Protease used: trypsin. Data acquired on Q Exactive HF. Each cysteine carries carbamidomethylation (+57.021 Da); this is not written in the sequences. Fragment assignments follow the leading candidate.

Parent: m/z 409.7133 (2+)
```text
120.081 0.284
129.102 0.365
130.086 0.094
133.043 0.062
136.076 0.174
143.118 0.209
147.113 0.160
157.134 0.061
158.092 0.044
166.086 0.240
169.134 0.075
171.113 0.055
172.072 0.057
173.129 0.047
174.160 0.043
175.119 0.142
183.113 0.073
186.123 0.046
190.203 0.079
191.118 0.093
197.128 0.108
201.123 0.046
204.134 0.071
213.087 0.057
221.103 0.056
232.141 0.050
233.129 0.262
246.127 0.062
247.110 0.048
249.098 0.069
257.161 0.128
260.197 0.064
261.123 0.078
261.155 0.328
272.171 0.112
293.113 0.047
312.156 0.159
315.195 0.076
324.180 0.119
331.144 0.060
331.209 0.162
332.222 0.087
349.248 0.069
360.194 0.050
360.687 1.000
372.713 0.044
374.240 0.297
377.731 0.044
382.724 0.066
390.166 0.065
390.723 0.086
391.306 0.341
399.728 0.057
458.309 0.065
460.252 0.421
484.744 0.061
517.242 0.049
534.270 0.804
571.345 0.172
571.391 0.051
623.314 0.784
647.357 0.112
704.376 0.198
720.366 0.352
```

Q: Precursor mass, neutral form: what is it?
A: Neutral mass = 2 × (m/z − 1.00728) = 817.412 Da.

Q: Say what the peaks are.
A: [(147.113, "y1"), (204.134, "y2"), (261.155, "y3"), (374.240, "y4"), (534.270, "y5"), (647.357, "y6"), (324.180, "y6 2+"), (704.376, "y7"), (172.072, "b3"), (129.102, "y1-H2O"), (130.086, "y1-NH3"), (186.123, "y2-H2O"), (517.242, "y5-NH3"), (331.144, "GLC internal"), (133.043, "Imm-C(cam)")]

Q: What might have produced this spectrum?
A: GGGLCLGGK
Reliability: confident, 99%